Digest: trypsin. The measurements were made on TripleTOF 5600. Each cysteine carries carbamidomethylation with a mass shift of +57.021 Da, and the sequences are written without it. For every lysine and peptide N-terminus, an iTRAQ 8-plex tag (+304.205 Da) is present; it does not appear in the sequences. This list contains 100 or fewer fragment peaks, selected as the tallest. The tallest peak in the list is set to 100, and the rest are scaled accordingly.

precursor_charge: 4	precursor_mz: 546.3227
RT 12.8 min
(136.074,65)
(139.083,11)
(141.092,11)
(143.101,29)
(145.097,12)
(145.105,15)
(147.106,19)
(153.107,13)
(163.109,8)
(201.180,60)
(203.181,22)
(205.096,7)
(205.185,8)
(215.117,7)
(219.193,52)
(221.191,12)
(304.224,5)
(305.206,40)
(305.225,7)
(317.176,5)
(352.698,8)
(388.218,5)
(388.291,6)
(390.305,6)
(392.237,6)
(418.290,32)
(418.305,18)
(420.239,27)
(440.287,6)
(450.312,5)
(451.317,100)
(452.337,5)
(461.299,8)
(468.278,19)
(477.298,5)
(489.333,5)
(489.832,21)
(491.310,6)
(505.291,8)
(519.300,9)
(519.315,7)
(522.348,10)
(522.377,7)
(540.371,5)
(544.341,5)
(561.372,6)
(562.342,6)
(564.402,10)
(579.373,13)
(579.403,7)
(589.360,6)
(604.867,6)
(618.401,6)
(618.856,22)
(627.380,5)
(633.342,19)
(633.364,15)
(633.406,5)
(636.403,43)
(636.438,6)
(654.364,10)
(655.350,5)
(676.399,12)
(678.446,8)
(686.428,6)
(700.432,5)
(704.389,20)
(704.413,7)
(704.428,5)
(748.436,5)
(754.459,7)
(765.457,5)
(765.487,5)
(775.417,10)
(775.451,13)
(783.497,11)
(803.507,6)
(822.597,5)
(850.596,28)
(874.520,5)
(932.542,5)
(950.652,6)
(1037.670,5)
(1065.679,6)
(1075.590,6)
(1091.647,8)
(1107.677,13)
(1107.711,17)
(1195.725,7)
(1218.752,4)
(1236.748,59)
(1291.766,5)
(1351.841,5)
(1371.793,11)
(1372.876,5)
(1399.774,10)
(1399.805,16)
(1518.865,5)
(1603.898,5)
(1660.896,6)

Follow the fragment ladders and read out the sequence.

Precursor neutral mass is 2181.262 Da (m/z 546.3227, charge state 4+).

y ladder from the C-terminus, baseline water + proton = 19.018:
y1 451.317: +432.299 = K(+304.21)
y2 522.348: +71.031 = A
y3 579.373: +57.025 = G
y4 636.403: +57.030 = G
y 1075.590: +439.187 = a gap, not read here
Last y -> MH+ (whole peptide): 1106.68 = a gap, not read here

b series (read from the N-terminus; start 1.007, a proton):
b1 418.290: +417.283 = L/I with the terminal +304.21
b2 850.596: +432.306 = K(+304.21)
b4 1107.711: +257.115 = possibly A + W, or E + Q
b5 1236.748: +129.037 = E
b6 1399.805: +163.057 = Y
b8 1603.898: +204.093 = possibly F + G
Taking water and the last b ion from MH+ leaves 560.36 = possibly K(+304.21) + Q

Given the precursor mass, the b ion at 1399.805 and the y ion at 636.403 break bonds that are 147.07 apart: F

Partial sequence: LK[257.115 Da]EYFGGAK. Any L could be I.

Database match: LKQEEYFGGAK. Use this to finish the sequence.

257.115 = QE (calculated 257.101)
Whole peptide: calculated 2181.256 Da, measured 2181.262.

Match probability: 99%
Fragment ions:
- 451.317: y1+
- 522.348: y2+
- 579.373: y3+
- 636.403: y4+
- 392.237: y5++
- 1075.590: y7+
- 418.290: b1+
- 850.596: b2+
- 489.832: b3++
- 1107.711: b4+
- 1236.748: b5+
- 1399.805: b6+
- 1603.898: b8+
- 1660.896: b9+
- 562.342: y3-NH3+
- 1218.752: b5-H2O+
- 390.305: a1+
- 822.597: a2+
- 950.652: a3+
- 136.074: Imm-Y